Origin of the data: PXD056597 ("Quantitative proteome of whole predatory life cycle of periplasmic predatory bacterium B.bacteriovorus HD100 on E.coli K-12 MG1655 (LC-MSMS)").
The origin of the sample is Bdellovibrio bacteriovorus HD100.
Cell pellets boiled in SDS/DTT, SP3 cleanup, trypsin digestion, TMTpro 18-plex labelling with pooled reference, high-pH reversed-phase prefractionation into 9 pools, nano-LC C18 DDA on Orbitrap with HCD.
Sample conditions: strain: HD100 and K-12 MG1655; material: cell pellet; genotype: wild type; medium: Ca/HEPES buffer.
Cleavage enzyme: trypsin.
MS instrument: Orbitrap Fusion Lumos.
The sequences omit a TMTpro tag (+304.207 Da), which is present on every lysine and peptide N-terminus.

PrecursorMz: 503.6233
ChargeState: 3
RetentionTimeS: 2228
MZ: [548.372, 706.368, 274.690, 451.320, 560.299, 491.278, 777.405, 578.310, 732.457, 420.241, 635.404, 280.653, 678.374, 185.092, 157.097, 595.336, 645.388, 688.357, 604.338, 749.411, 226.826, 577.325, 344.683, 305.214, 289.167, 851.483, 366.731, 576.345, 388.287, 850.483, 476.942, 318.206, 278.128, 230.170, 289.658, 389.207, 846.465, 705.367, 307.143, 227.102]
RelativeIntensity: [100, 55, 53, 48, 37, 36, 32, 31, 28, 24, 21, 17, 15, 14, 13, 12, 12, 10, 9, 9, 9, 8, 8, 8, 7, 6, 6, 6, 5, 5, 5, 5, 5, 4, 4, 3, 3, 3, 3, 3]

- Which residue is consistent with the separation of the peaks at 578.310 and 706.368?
  Peak-to-peak difference 128.058; matches glutamine (Q), residue mass 128.059.

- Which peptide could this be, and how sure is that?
  DASQAPSPK
Est. probability: 0.99
Could also be: n/a

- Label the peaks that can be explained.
  548.37 y2; 706.37 b4; 274.69 y2^2+; 451.32 y1; 560.30 b3-H2O; 491.28 b2; 777.41 b5; 578.31 b3; 732.46 y4; 420.24 b1; 635.40 y3; 678.37 a4; 185.09 internal PS; 157.10 internal PS-CO; 688.36 b4-H2O; 749.41 a5; 305.21 cleaved tag; 366.73 y4^2+; 318.21 y3^2+

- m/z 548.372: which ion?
  At m/z 548.372: y2, corresponding to the last 2 residues (PK), charge 1+.

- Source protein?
  Lipoprotein (Bd0044, Q6MRN1), residues 44 to 52.

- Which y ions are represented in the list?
  y1, y2, y3 and y4.

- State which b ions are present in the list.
  b1, b2, b3, b4 and b5.